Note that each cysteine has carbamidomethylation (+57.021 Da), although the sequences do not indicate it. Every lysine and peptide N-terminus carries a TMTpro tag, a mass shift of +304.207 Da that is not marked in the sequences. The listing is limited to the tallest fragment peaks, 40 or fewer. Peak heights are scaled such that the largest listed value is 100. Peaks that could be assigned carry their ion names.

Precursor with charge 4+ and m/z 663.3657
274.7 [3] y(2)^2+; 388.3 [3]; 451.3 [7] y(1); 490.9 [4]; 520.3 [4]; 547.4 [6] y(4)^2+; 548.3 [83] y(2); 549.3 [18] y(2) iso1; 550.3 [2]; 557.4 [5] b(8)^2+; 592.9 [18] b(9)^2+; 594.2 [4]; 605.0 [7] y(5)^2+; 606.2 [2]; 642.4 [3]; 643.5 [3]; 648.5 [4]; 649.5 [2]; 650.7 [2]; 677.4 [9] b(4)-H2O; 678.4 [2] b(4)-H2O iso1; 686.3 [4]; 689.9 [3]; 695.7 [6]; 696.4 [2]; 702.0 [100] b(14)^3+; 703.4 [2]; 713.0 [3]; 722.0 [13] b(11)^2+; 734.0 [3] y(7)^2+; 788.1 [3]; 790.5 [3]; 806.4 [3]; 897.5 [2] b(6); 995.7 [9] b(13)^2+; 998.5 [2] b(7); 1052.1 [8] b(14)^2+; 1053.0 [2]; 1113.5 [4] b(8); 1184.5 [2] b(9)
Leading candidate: AFATDSTDAEEDKIPK [very strong, 99%]
Mods: only the fixed ones | Elemental formula: C98[13C]21H191N21[15N]6O39 | Precursor error: +0.7 ppm | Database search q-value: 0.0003 | Protein match: S-arrestin (SAG, P10523) | Observed mass: 2649.434 Da

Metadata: Species of origin: Homo sapiens. Sample details: material: retina (macular punch inferior to fovea); mixed in multiplex: post-mortem interval 12 h and 18 h, 7 donors; fraction: high pH fraction 25% acetonitrile. Enzyme: trypsin. Note that the data were acquired on Orbitrap Eclipse with CID fragmentation. Fragment masses are of low resolution, good to about 0.5 m/z.